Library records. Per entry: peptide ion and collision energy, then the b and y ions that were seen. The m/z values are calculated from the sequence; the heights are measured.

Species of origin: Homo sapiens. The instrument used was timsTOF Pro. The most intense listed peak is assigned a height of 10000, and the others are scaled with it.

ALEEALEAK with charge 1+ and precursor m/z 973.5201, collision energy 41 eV
443.214 = 9316 "b4"
514.251 = 8979 "b5"
627.335 = 6021 "b6"
660.356 = 3069 "y6"
756.377 = 10000 "b7"
827.415 = 5908 "b8"

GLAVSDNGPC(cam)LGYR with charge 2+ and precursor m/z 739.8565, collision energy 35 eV
242.150 = 6411 "b3"
341.218 = 2949 "b4"
395.204 = 8887 "y3"
428.250 = 2222 "b5"
508.288 = 3462 "y4"
543.277 = 1837 "b6"
668.318 = 1965 "y5"
714.342 = 4614 "b8"
765.371 = 10000 "y6"
822.393 = 5259 "y7"
936.436 = 2051 "y8"
1051.463 = 2179 "y9"
1084.509 = 2222 "b11"
1138.495 = 3674 "y10"
1237.563 = 2393 "y11"
1308.600 = 2991 "y12"

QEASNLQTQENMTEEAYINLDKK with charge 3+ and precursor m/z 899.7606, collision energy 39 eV
416.178 = 3040 "b4"
617.362 = 3918 "y5"
893.509 = 10000 "y7"
964.546 = 4189 "y8"
1027.989 = 7432 "y17 2+"
1084.531 = 3513 "y18 2+"
1141.552 = 2568 "y19 2+"

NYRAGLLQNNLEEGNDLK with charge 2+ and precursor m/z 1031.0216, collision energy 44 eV
562.273 = 6064 "b5"
788.441 = 3857 "b7"
804.373 = 6694 "y7"
917.457 = 9053 "y8"
1030.543 = 10000 "b9"
1031.500 = 8818 "y9"
1144.586 = 5356 "b10"
1145.543 = 7402 "y10"

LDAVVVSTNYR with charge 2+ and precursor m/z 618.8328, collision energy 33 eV
229.118 = 723 "b2"
300.155 = 1177 "b3"
338.182 = 740 "y2"
399.224 = 401 "b4"
452.225 = 705 "y3"
498.292 = 624 "b5"
553.273 = 696 "y4"
597.361 = 455 "b6"
640.305 = 6680 "y5"
739.373 = 10000 "y6"
838.442 = 8135 "y7"
937.510 = 2230 "y8"
1008.547 = 1365 "y9"
1123.574 = 464 "y10"

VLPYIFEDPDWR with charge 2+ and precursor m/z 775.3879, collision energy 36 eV
361.198 = 6812 "y2"
473.276 = 5864 "b4"
573.278 = 8276 "y4"
688.305 = 5688 "y5"
733.428 = 5947 "b6"
817.348 = 7759 "y6"
862.471 = 5776 "b7"
964.416 = 7500 "y7"
1077.500 = 10000 "y8"
1240.563 = 5347 "y9"
1337.616 = 1810 "y10"

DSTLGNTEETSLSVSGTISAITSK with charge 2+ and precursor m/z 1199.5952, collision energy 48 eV
335.193 = 6611 "y3"
417.198 = 4114 "b4"
448.277 = 10000 "y4"
519.314 = 2339 "y5"
588.262 = 7583 "b6"
606.346 = 7583 "y6"
719.430 = 6450 "y7"
818.353 = 4275 "b8"
877.499 = 7822 "y9"
947.395 = 4033 "b9"
964.531 = 9434 "y10"
1063.599 = 1613 "y11"
1150.631 = 3467 "y12"
1248.559 = 6050 "b12"
1263.715 = 3547 "y13"
1335.591 = 7017 "b13"
1350.747 = 4678 "y14"

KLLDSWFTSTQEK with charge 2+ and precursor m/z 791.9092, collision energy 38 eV
404.214 = 6748 "y3"
470.297 = 10000 "b4"
505.262 = 2883 "y4"
592.294 = 5830 "y5"
693.341 = 5459 "y6"
743.409 = 1472 "b6"
840.410 = 8525 "y7"
890.477 = 5952 "b7"
1026.489 = 3682 "y8"
1113.521 = 613 "y9"
1179.604 = 3005 "b10"
1228.548 = 1411 "y10"
1341.632 = 1350 "y11"
1454.716 = 6992 "y12"

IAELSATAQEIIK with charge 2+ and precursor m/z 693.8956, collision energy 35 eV
314.171 = 4973 "b3"
373.281 = 2290 "y3"
427.255 = 4861 "b4"
502.324 = 10000 "y4"
585.324 = 4524 "b6"
630.382 = 4023 "y5"
686.372 = 3240 "b7"
701.419 = 3184 "y6"
802.467 = 6089 "y7"
873.504 = 8604 "y8"
960.536 = 7651 "y9"
1014.510 = 559 "b10"
1073.620 = 7935 "y10"
1127.594 = 2515 "b11"
1202.663 = 3574 "y11"
1273.700 = 2067 "y12"

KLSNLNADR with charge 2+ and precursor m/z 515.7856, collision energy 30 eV
361.183 = 6836 "y3"
588.310 = 4675 "y5"
702.353 = 1942 "y6"
789.385 = 10000 "y7"
856.452 = 4675 "b8"
902.469 = 5542 "y8"

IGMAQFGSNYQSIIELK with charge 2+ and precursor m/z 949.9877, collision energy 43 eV
302.153 = 10000 "b3"
373.190 = 3999 "b4"
389.239 = 8374 "y3"
501.249 = 3501 "b5"
502.324 = 3438 "y4"
615.408 = 5186 "y5"
648.317 = 5186 "b6"
702.440 = 6313 "y6"
792.371 = 4250 "b8"
830.498 = 4563 "y7"
993.562 = 5186 "y8"
1107.604 = 687 "y9"
1194.636 = 562 "y10"
1251.658 = 5811 "y11"

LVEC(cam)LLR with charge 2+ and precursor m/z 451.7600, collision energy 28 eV
288.203 = 4692 "y2"
401.287 = 2961 "y3"
561.318 = 2922 "y4"
690.360 = 10000 "y5"
789.429 = 7075 "y6"

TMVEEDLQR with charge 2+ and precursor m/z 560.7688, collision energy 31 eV
416.262 = 7759 "y3"
531.289 = 10000 "y4"
660.331 = 3999 "y5"
789.374 = 8159 "y6"
888.442 = 8560 "y7"

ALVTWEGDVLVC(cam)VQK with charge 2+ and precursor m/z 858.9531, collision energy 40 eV
284.197 = 10000 "b3"
385.245 = 4143 "b4"
534.270 = 6128 "y4"
571.324 = 4143 "b5"
633.339 = 8286 "y5"
700.366 = 6665 "b6"
746.423 = 4595 "y6"
757.388 = 3965 "b7"
845.491 = 3784 "y7"
872.415 = 5493 "b8"
960.518 = 4866 "y8"
971.483 = 5767 "b9"
1017.540 = 7568 "y9"
1146.582 = 3965 "y10"
1332.662 = 2252 "y11"
1433.709 = 2974 "y12"